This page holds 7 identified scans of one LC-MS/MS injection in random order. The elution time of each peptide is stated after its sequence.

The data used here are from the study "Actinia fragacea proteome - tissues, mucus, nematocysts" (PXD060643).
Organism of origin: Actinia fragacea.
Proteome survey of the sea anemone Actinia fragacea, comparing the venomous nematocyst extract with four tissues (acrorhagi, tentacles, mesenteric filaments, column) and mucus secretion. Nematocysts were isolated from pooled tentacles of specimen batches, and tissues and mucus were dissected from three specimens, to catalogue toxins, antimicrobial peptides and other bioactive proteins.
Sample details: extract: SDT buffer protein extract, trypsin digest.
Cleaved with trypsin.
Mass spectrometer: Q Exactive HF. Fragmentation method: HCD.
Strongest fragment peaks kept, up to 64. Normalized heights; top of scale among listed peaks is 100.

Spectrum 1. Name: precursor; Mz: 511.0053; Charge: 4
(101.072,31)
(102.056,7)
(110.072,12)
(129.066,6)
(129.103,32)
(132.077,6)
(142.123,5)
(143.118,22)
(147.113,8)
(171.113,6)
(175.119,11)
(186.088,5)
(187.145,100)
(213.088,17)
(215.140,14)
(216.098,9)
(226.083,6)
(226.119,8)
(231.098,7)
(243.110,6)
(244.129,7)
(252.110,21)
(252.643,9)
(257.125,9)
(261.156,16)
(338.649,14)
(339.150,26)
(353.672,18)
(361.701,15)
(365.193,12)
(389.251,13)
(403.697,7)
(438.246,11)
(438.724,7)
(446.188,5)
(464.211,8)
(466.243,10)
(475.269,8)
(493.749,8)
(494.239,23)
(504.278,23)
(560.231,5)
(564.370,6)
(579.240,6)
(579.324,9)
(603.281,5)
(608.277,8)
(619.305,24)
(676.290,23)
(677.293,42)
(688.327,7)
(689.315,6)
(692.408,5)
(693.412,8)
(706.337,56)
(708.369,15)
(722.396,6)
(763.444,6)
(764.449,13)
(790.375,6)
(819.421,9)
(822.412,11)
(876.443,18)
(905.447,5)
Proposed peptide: TINHLENTNQGLSN[Deamidated]DKNK, 99%
Fragment ions: a2 at 187.145; y6 at 706.337; y1-H2O at 129.103; Imm-Q at 101.072; y5 at 619.305; y9-NH3++ at 494.239; y4 at 504.278; int. GL-CO at 143.118; int. NH at 252.110; y8 at 876.443; y6++ at 353.672; y2 at 261.156; b6 at 708.369; b2 at 215.140; y3 at 389.251; int. INH at 365.193; Imm-H at 110.072; a4 at 438.246; b7 at 822.412; b4 at 466.243; b5 at 579.324; y4++ at 252.643; int. NT at 216.098; y7 at 819.421; y1 at 147.113; y9-H2O++ at 493.749; y6-H2O at 688.327; y2-NH3 at 244.129; y8++ at 438.724; Imm-E at 102.056; int. NQ at 243.110; y6-NH3 at 689.315; int. GL at 171.113; int. QG at 186.088; b8-H2O at 905.447; int. SN[Deamidated]DK at 446.188; b11-NH3++ at 603.281
tR = 15.5 min

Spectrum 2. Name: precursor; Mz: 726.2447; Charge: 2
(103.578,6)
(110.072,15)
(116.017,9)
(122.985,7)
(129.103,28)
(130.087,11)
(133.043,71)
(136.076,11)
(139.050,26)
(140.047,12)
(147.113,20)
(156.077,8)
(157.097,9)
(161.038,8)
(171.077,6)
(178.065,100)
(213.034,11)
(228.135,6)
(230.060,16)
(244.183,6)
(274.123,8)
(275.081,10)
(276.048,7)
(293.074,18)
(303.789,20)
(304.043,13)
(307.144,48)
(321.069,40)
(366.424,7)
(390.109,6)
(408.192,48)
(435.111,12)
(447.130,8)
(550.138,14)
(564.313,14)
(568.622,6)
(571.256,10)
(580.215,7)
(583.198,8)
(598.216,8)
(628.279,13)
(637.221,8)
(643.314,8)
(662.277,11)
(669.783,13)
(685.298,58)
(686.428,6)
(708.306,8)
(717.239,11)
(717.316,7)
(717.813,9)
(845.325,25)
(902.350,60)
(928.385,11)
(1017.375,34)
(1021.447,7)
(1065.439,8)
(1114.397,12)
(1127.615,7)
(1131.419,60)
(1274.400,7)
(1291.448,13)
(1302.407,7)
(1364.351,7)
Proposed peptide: C[Carbamidomethyl]C[Carbamidomethyl]NDGC[Carbamidomethyl]GGYTC[Carbamidomethyl]K, 99%
Fragment ions: a1 at 133.043; y8 at 902.350; y10 at 1131.419; y6 at 685.298; y3 at 408.192; y2 at 307.144; b2 at 321.069; y9 at 1017.375; y1-H2O at 129.103; y7 at 845.325; y1 at 147.113; a2 at 293.074; b4 at 550.138; y11 at 1291.448; y5 at 628.279; y10-NH3 at 1114.397; b3 at 435.111; y1-NH3 at 130.087; prec-H2O++ at 717.239; Imm-Y at 136.076; y4 at 571.256; int. C[Carbamidomethyl]N at 275.081; y11-H2O++ at 637.221; int. C[Carbamidomethyl]NDG at 447.130; int. C[Carbamidomethyl]ND at 390.109
tR = 10.0 min

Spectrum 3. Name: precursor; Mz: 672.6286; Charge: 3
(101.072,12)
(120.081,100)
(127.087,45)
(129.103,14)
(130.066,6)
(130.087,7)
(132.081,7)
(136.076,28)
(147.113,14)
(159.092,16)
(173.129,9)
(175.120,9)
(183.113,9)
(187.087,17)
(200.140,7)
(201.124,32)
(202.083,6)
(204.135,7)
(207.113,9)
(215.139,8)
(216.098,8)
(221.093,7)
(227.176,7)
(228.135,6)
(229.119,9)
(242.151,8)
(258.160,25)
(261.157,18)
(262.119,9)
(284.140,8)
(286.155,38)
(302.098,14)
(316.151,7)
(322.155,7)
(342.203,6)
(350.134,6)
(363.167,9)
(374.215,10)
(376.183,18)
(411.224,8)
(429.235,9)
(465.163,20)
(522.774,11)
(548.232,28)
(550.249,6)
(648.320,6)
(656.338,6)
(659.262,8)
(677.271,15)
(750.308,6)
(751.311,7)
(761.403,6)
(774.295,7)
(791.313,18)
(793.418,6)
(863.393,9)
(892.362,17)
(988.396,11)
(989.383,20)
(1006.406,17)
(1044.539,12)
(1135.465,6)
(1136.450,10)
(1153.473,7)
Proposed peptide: VWYGEDLFNTNEGDN[Deamidated]GGK, 99%
Fragment ions: Imm-F at 120.081; b2 at 286.155; int. DL-CO at 201.124; y6 at 548.232; Imm-Y at 136.076; a2 at 258.160; y10-NH3 at 989.383; int. YGED at 465.163; y3 at 261.157; y4 at 376.183; y8 at 791.313; y10 at 1006.406; y9 at 892.362; Imm-W at 159.092; y7 at 677.271; y1-H2O at 129.103; int. GED at 302.098; y1 at 147.113; y10-H2O at 988.396; y11-NH3 at 1136.450; int. FN at 262.119; b7 at 863.393; int. DL at 229.119; int. FNT at 363.167; int. NT at 216.098; y7-H2O at 659.262; y1-NH3 at 130.087; int. YG at 221.093; y2 at 204.135; y8-NH3 at 774.295; y11 at 1153.473; b6 at 750.308; int. YGE at 350.134; y11-H2O at 1135.465
tR = 62.8 min

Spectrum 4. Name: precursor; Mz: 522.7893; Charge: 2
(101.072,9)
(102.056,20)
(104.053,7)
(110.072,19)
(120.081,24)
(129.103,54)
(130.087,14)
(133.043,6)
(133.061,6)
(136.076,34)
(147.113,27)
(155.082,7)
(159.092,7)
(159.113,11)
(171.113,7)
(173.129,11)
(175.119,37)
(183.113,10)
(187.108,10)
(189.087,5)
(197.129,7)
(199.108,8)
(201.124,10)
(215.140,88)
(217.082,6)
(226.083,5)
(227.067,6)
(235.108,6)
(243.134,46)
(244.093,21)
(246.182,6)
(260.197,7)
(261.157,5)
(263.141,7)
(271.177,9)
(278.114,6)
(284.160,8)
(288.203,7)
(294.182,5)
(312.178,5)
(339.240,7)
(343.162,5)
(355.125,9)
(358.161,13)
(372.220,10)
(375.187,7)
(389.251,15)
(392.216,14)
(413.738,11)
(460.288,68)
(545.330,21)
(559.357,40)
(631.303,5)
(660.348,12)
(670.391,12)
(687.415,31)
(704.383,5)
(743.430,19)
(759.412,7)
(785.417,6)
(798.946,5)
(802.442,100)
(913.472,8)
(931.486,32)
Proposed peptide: LEDQVATLR, 99%
Fragment ions: y7 at 802.442; a2 at 215.140; y4 at 460.288; b2 at 243.134; y5 at 559.357; y1 at 175.119; y8 at 931.486; y6 at 687.415; int. DQ at 244.093; Imm-E at 102.056; y3 at 389.251; b3 at 358.161; y6-NH3 at 670.391; y2-NH3 at 271.177; Imm-Q at 101.072; y8-H2O at 913.472; int. VA at 171.113; y2 at 288.203; y7-NH3 at 785.417; int. DQV at 343.162
tR = 27.4 min

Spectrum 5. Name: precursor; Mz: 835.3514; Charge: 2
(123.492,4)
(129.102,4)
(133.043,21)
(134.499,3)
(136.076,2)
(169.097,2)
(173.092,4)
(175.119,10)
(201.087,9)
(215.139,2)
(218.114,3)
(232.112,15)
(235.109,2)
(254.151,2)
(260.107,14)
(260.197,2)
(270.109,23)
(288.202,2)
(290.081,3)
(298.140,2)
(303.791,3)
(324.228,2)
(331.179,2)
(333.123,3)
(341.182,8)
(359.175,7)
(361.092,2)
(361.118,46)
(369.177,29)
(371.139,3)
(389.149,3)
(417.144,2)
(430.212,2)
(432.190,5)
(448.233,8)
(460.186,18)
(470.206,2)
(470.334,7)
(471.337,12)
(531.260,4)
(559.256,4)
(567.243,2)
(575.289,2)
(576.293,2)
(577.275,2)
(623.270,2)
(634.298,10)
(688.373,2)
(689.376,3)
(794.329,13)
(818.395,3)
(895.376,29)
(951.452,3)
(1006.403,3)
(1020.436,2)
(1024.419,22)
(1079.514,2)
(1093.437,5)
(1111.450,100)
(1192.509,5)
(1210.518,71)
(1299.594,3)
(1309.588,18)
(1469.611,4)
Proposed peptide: AEC[Carbamidomethyl]VVSETC[Carbamidomethyl]GEC[Carbamidomethyl]IR, 99%
Fragment ions: y9 at 1111.450; y10 at 1210.518; b3 at 361.118; y7 at 895.376; y8 at 1024.419; Imm-C(cam) at 133.043; b4 at 460.186; y11 at 1309.588; int. C[Carbamidomethyl]V-CO at 232.112; int. C[Carbamidomethyl]V at 260.107; y6 at 794.329; y5 at 634.298; y1 at 175.119; b2 at 201.087; y3 at 448.233; int. C[Carbamidomethyl]VV at 359.175; b10 at 1093.437; a4 at 432.190; y10-H2O at 1192.509; y12 at 1469.611; a2 at 173.092; a5 at 531.260; b5 at 559.256; a3 at 333.123; y8-H2O at 1006.403; int. EC[Carbamidomethyl] at 290.081; int. EC[Carbamidomethyl]V at 389.149; int. EC[Carbamidomethyl]V-H2O at 371.139; y4 at 577.275; y2 at 288.202
tR = 29.0 min

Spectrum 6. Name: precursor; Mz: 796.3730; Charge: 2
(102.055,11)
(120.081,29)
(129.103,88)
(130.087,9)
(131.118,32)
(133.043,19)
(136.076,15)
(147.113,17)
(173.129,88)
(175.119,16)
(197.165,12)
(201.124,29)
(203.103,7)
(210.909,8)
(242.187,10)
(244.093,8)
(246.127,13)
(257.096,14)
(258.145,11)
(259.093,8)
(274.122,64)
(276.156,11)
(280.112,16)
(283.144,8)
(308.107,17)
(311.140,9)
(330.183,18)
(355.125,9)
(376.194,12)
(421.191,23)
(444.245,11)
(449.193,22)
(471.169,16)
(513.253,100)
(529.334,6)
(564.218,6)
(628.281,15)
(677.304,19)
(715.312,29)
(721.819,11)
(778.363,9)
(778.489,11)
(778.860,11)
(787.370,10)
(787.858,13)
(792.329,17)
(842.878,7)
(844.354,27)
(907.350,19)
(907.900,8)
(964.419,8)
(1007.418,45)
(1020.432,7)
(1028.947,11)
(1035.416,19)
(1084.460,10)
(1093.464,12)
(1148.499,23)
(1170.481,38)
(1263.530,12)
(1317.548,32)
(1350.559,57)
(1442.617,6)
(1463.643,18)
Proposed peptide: KISDLQN[Deamidated]DLDNC[Carbamidomethyl]R, 98%
Fragment ions: y11 at 1350.559; y9 at 1148.499; y3 at 449.193; y5 at 677.304; y7 at 907.350; y8 at 1035.416; Imm-C(cam) at 133.043; y12 at 1463.643; y6 at 792.329; y1 at 175.119; prec-NH3++ at 787.858; y10 at 1263.530; b4 at 444.245; prec-H2O++ at 787.370; b2 at 242.187; y4 at 564.218
tR = 32.9 min

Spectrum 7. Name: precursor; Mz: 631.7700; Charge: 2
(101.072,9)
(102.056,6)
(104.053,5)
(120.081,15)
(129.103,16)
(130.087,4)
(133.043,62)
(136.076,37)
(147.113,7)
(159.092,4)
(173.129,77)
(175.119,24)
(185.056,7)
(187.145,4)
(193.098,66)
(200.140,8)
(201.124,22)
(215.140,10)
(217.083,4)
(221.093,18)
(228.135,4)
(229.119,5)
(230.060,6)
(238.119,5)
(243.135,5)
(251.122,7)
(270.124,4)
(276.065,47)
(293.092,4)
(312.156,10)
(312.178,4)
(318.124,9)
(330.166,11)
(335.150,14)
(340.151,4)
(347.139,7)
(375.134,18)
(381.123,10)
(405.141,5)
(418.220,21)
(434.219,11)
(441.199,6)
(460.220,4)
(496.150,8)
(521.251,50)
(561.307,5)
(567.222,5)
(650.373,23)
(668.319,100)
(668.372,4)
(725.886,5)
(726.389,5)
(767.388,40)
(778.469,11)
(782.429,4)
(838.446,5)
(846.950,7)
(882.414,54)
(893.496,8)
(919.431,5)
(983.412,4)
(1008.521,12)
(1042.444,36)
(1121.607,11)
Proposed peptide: GYC[Carbamidomethyl]DVFSVC[Carbamidomethyl]R, 99%
Fragment ions: y5 at 668.319; a2 at 193.098; Imm-C(cam) at 133.043; y7 at 882.414; y4 at 521.251; int. C[Carbamidomethyl]D at 276.065; y6 at 767.388; Imm-Y at 136.076; y8 at 1042.444; y1 at 175.119; int. C[Carbamidomethyl]DV at 375.134; b2 at 221.093; Imm-F at 120.081; y2 at 335.150; y3 at 434.219; b3 at 381.123; y2-NH3 at 318.124; b4 at 496.150; int. SVC[Carbamidomethyl] at 347.139
tR = 45.7 min